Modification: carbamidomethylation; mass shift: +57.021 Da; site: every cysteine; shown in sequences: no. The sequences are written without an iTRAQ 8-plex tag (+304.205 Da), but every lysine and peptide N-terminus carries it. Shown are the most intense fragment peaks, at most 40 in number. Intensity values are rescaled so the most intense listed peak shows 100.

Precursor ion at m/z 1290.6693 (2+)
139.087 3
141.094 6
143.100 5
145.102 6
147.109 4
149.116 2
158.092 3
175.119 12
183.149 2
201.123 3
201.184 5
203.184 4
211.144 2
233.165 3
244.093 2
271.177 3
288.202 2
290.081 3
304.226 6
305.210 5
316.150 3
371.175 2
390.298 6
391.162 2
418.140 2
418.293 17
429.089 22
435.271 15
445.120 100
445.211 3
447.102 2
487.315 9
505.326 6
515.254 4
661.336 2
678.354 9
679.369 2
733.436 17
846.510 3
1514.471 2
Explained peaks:
158.09	y(1)-NH3
175.12	y(1)
271.18	y(2)-NH3
288.20	y(2)
305.21	whole tag
316.15	SLD internal
371.18	PLC internal
390.30	a(1)
391.16	QDF internal
418.14	CEQ internal
418.29	b(1)
435.27	y(3)
487.32	b(2)-H2O
505.33	b(2)
661.34	y(5)-NH3
678.35	y(5)
679.37	y(5)+i
733.44	b(4)
846.51	b(5)
Proposed sequence: ISLDLLSNPLCEQDQDFLR, probable, 90%
Modifications: only the fixed ones | Precursor error: +1.3 ppm | From protein: Bridging integrator 3 (Bin3, Q68FW8) | Protein positions: 62-80 | Order taken from the database: L3-D4, L6-D14, Q15-D16

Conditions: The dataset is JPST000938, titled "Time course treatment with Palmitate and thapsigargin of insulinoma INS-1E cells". Sample from Rattus rattus. Recorded for this sample: material: INS-1E insulinoma cells; strain: INS-1E. The enzyme used for digestion was trypsin. Data were collected with HCD fragmentation on LTQ Orbitrap Velos.